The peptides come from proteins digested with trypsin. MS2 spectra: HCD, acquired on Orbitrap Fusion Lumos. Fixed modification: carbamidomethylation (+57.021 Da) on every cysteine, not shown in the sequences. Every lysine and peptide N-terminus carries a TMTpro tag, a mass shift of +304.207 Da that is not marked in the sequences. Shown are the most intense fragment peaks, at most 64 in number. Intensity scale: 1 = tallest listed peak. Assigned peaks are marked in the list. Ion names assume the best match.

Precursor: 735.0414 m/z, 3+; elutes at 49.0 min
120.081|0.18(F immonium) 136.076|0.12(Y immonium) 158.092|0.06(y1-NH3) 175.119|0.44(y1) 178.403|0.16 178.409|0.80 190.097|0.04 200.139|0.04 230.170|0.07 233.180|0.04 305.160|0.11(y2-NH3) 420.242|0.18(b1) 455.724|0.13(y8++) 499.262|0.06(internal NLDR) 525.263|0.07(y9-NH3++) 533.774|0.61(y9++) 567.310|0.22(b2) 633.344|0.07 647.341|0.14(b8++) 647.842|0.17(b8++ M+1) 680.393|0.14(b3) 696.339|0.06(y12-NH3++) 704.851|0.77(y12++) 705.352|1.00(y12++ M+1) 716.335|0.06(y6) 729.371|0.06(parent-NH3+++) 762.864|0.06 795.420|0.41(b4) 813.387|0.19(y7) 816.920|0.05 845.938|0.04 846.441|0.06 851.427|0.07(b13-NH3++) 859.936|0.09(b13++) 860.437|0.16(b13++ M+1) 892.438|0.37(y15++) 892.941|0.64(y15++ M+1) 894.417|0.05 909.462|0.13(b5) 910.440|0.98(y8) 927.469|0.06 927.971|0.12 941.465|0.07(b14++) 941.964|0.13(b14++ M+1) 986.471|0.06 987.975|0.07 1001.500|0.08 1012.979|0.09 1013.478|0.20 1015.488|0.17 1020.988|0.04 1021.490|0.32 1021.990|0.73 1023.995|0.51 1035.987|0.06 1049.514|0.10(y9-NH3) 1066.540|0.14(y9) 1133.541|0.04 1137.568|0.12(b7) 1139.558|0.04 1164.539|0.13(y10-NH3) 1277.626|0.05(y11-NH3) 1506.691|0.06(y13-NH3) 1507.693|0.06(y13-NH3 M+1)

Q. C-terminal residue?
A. Arginine (R).

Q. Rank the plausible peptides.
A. DFIDNLDRPPGSSYFR (firm, 99%)

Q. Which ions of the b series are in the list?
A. b1, b2, b3, b4, b5, b7, b8, b13 and b14.

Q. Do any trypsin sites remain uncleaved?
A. Zero missed sites.

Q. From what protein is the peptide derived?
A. Rab-like protein 6 (RABL6, Q3YEC7), residues 193 to 208.